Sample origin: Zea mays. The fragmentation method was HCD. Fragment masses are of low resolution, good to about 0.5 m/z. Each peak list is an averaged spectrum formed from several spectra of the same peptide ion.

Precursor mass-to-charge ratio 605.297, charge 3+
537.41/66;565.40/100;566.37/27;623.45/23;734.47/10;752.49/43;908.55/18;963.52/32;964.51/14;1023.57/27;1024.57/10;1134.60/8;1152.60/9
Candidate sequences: {"RFNFPEN[Deamidated]GVELYAEK": 0.95}
Modifications: deamidation on N7
Chemical formula: C83H120N20O26
Theoretical neutral mass: 1812.8683 Da
Backbone bonds with an ion: 7 of 14
Stretches of unproven order: R1-F4, L11-K15
Peak identities: 537.41 -> a4, 565.40 -> b4, 566.37 -> b4 M+1, 623.45 -> y5, 734.47 -> b12^2+ or y6-18, 752.49 -> y6, 908.55 -> y8, 963.52 -> b8, 964.51 -> b8 M+1, 1023.57 -> y9, 1024.57 -> y9 M+1, 1134.60 -> y10-18, 1152.60 -> y10